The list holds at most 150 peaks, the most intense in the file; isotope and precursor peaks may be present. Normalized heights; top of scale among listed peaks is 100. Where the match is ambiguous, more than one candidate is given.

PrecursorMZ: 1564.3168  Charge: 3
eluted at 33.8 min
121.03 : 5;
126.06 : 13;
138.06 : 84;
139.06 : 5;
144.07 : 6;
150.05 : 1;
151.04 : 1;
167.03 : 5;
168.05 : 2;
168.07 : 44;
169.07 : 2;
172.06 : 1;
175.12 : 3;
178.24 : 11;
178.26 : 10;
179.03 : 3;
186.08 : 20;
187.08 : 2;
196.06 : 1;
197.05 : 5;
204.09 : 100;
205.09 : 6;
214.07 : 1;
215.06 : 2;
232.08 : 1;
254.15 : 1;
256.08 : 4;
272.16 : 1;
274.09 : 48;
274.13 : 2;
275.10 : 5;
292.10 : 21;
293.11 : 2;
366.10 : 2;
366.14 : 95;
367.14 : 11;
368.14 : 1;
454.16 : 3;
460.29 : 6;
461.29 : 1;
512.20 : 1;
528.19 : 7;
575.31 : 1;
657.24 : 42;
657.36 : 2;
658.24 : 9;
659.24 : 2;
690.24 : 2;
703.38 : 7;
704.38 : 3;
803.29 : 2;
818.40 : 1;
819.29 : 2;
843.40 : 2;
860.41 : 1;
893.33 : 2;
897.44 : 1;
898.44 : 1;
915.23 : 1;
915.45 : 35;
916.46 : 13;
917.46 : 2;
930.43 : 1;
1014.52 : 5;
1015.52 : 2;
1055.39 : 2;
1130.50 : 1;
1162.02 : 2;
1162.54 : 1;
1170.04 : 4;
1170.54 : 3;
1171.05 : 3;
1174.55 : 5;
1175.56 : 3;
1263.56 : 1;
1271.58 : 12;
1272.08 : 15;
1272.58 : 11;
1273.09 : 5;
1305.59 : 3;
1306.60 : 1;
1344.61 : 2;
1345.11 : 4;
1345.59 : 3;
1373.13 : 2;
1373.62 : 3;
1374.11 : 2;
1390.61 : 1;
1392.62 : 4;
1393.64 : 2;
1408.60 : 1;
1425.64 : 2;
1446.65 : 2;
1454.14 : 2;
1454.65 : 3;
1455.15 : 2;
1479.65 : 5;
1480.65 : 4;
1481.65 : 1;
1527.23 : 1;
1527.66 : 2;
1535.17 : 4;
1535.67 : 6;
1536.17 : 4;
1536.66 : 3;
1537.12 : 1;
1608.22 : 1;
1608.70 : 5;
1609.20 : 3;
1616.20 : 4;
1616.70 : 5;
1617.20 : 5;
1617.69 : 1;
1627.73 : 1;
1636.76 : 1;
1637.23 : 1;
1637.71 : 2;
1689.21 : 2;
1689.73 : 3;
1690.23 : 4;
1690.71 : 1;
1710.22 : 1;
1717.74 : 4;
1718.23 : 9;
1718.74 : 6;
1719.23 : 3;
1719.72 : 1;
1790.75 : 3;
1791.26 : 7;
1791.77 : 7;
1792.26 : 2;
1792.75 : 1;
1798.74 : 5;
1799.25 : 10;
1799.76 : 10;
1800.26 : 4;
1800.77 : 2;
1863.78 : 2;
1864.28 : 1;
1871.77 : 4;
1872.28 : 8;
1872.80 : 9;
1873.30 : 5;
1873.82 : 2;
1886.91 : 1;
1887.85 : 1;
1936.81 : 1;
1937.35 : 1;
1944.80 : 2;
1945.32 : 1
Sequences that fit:
1. GLTFQQN(+2350.83)ASSMC(+57.02)VPDQDTAIR isolated at M+1: 90%
PTMs: an N-glycan of composition HexNAc4Hex5Fuc1NeuAc2 on N7 and carbamidomethylation on C12 | Theoretical neutral mass: 4688.8985 Da | Matched intensity: 74% | Cleavages seen: 12 of 20 | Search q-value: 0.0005 | Measured neutral mass: 4689.929 Da (M+1 peak) | Order not shown by the fragments: G1-T3, F4-A8, T18-I20
Peaks accounted for: HexNAc fragment 138.06 | HexNAc fragment 13C 139.06 | HexNAc fragment 144.07 | HexNAc-2H2O 168.07 | HexNAc-2H2O 13C 169.07 | y1 175.12 | HexNAc-H2O 186.08 | HexNAc-H2O 13C 187.08 | HexNAc 204.09 | HexNAc 13C 205.09 | b3-H2O 254.15 | b3 272.16 | NeuAc-H2O 274.09 | NeuAc-H2O 13C 275.10 | NeuAc 292.10 | NeuAc 13C 293.11 | HexHexNAc 366.14 | HexHexNAc 13C 367.14 | HexHexNAc 13C2 368.14 | y4 460.29 | y4 13C 461.29 | HexHexNAcFuc 512.20 | Hex2HexNAc 528.19 | y5 575.31 | HexHexNAcNeuAc 657.24 | HexHexNAcNeuAc 13C 658.24 | HexHexNAcNeuAc 13C2 659.24 | y6 703.38 | y6 13C 704.38 | y7 818.40 | b8-NH3 843.40 | b8 860.41 | y8-H2O 897.44 | y8-H2O 13C 898.44 | y8 915.45 | y8 13C 916.46 | y8 13C2 917.46 | b9-NH3 930.43 | y9 1014.52 | y9 13C 1015.52 | Y0^2 1170.04 | Y0^2 13C 1170.54 | Y0^2 13C2 1171.05 | y10 1174.55 | y10 13C 1175.56 | Y1^2 1271.58 | Y1^2 13C 1272.08 | Y1^2 13C2 1272.58 | Y1^2 13C3 1273.09 | y11 1305.59 | y11 13C 1306.60 | Y1+Fuc^2 1344.61 | Y1+Fuc^2 13C 1345.11 | Y2^2 1373.13 | y12 1392.62 | Y3^2 1454.14 | Y3^2 13C 1454.65 | Y3^2 13C2 1455.15 | y13 1479.65 | y13 13C 1480.65 | y13 13C2 1481.65 | Y4^2 1535.17 | Y4^2 13C 1535.67 | Y4^2 13C2 1536.17 | Y4^2 13C3 1536.66 | Y5^2 1616.20 | Y5^2 13C 1616.70 | Y5^2 13C2 1617.20 | Y5^2 13C3 1617.69

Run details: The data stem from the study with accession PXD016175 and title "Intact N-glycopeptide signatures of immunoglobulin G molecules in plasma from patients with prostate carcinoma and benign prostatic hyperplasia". Origin (species): Homo sapiens. Sample details: material: blood plasma, purified IgG; clinical group: prostate carcinoma; extract: HILIC N-glycopeptide enrichment. Digestion protease: trypsin. MS/MS on Orbitrap Fusion Lumos, fragmentation by HCD.